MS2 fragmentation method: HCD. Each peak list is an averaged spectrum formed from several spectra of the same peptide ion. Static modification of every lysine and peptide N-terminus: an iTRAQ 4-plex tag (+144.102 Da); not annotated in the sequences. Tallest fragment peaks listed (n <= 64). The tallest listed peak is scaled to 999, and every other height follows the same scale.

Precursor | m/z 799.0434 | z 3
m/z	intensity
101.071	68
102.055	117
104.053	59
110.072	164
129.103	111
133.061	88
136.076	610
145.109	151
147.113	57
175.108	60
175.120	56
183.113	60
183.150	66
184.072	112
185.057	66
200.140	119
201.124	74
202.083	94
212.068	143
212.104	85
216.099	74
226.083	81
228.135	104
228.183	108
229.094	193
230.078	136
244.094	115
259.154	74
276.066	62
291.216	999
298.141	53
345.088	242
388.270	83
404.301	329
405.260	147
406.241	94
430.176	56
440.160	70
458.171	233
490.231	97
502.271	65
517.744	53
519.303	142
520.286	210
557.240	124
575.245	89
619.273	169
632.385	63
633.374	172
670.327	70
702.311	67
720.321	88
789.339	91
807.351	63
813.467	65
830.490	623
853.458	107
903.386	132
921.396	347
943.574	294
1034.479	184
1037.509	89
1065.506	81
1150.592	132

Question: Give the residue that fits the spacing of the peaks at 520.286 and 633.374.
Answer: The step is 113.088; leucine or isoleucine (L/I) has residue mass 113.084 and matches it.

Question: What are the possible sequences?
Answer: DTEETSNIILS[+79.9663]DGYINDK
Conf.: confident, 99%

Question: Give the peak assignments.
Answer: 102.06: immonium E; 136.08: immonium Y; 145.11: intact tag; 184.07: internal SN-H2O; 200.14: internal NI-CO; 202.08: internal SN; 228.14: internal NI; 230.08: internal ND; 291.22: y(1); 406.24: y(2); 490.23: b(3); 502.27: y(3)-H2O; 520.29: y(3); 619.27: b(4); 633.37: y(4); 702.31: b(5)-H2O; 720.32: b(5); 789.34: b(6)-H2O; 807.35: b(6); 853.46: y(6); 903.39: b(7)-H2O; 921.40: b(7); 1034.48: b(8); 1037.51: y(8)-H3PO4; 1150.59: y(9)-H3PO4

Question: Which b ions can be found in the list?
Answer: b3, b4, b5, b6, b7 and b8.

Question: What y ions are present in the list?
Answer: y1, y2, y3, y4 and y6.

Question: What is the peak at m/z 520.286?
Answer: The ion y(3) accounts for m/z 520.286: the last 3 residues (NDK), charge 1+.